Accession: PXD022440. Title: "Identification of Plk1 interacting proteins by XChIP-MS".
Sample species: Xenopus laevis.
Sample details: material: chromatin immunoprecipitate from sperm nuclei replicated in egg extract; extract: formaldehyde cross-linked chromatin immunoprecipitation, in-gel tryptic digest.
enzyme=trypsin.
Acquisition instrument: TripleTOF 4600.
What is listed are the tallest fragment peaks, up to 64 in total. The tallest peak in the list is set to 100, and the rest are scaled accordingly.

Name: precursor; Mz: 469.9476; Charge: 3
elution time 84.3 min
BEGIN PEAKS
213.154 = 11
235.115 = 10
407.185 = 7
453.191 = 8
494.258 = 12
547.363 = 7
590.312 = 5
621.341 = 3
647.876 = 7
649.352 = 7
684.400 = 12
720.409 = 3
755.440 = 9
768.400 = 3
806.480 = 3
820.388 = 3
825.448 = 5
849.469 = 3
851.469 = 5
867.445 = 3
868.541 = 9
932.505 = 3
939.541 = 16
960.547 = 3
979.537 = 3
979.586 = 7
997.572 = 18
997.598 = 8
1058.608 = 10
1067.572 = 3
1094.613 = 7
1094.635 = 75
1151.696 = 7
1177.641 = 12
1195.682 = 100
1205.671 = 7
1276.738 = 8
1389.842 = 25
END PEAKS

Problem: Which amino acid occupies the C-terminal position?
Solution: Lysine, K.

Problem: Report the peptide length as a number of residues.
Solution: The peptide has 13 residues.

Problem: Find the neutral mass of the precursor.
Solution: The m/z less the proton mass (1.00728), all multiplied by 3, is 1406.821 Da.

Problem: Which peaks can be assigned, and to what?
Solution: 684.400 (y6) | 755.440 (y7 +A) | 868.541 (y8 +L) | 997.572 (y9 +E) | 1094.613 (y10 +P) | 1195.682 (y11 +T) | 647.876 (y12++ +V) | 1177.641 (y11-H2O) | 1276.738 (y12-H2O)

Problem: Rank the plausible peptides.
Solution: LVTPELAHTLSVK
Match confidence: 99%
Competing matches: none found

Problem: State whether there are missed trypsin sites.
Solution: No missed cleavages.

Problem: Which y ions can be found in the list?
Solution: y6, y7, y8, y9, y10, y11 and y12.

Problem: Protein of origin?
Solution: Dihydroorotate dehydrogenase (quinone), mitochondrial (LOC432093, Q6IR81), residues 50 to 62 (other genes whose proteins hold it: 2).